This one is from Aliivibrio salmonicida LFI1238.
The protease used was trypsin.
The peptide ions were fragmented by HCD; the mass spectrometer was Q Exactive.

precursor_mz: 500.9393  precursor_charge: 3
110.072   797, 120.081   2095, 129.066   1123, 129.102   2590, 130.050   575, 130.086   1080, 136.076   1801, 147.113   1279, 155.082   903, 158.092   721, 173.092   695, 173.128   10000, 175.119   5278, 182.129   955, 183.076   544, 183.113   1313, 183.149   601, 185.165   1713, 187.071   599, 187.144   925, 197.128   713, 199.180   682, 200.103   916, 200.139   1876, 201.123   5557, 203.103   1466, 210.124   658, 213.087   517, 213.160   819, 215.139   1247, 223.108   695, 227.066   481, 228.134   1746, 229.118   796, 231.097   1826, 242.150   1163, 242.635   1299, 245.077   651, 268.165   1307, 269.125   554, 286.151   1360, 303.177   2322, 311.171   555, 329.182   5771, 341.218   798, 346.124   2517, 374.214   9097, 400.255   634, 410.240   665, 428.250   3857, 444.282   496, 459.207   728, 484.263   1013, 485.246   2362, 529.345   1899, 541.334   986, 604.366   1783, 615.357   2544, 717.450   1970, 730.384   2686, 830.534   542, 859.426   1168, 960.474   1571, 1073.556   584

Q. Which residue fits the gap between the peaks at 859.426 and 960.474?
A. They sit 101.048 apart, and that matches threonine (T) (residue mass 101.048).

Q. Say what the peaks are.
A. y1 175.119, y2 303.177, y3 374.214, y5 615.357, y6 730.384, y7 859.426, y8 960.474, y9 1073.556, b2 201.123, b3 329.182, b4 428.250, b5 541.334, y1-NH3 158.092, y2-NH3 286.151, y4-H2O 484.263, y4-NH3 485.246, b2-H2O 183.113, b3-H2O 311.171, b4-H2O 410.240, a2 173.128, a4 400.255, int VI-CO 185.165, int IT-CO 187.144, int IT-H2O 197.128, int QA 200.103, int QV-CO 200.139, int TE-CO 203.103, int TE-H2O 213.087, int VI 213.160, int IT 215.139, int ED-H2O 227.066, int QV 228.134, int DL 229.118, int TE 231.097, int LQ 242.150, int ED 245.077, int LQV 341.218, int TED 346.124, int ITED 459.207

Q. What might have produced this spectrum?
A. {"SLQVITEDLQAQR": "very high"}

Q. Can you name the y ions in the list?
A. y1, y2, y3, y5, y6, y7, y8 and y9.

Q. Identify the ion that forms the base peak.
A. m/z 173.128 = a2; the first 2 residues (SL), charge 1+, minus CO.

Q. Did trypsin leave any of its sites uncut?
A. No site was missed.

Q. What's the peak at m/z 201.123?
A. m/z 201.123: b2, the first 2 residues (SL), charge 1+.